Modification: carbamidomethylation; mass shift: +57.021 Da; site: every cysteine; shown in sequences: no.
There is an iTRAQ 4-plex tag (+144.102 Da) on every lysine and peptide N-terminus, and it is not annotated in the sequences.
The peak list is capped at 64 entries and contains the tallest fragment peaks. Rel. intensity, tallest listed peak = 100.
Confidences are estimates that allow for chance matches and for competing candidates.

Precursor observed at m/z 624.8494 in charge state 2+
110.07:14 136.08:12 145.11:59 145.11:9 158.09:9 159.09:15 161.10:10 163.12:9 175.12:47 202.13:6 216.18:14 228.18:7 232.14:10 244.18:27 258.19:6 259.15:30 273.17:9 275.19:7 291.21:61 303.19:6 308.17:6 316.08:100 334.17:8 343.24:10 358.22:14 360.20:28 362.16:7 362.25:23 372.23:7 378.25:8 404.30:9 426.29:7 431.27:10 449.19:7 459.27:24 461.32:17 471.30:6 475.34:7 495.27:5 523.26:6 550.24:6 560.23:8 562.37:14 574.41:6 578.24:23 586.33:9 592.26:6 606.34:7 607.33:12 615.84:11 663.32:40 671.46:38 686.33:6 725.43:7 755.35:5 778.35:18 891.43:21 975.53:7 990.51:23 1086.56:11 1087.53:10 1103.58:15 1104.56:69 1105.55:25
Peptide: GCSEPLGLK, 99%
PTMs: only the fixed ones
Molecular formula: C48[13C]6H93N13[15N]2O16S
Calculated mass: 1247.6787 Da
Backbone bonds with an ion: 8 of 8
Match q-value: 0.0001
From protein: Lactadherin (Mfge8, P21956)
Neutral mass: 1247.684 Da
Order not shown by the fragments: none
Peak annotations: 291.21 = y1; 404.30 = y2; 461.32 = y3; 574.41 = y4; 671.46 = y5; 202.13 = b1; 362.16 = b2; 449.19 = b3; 578.24 = b4; 560.23 = b4-H2O; 334.17 = a2; 550.24 = a4; 615.84 = parent-H2O++; 145.11 = whole tag
Likely also present: QSYYSIAK, charge 2, m/z 624.35; its peaks: 360.20 = b2; 362.25 = y2; 475.34 = y3; 523.26 = b3; 562.37 = y4; 686.33 = b4; 725.43 = y5; 975.53 = y7

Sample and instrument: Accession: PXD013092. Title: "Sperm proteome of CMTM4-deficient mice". The biological material was derived from Mus musculus. Conditions of this sample: material: sperm; itraq mix: Cmtm4 knockout and wild type. Cleaved with trypsin. The experiment used Q Exactive as its mass spectrometer.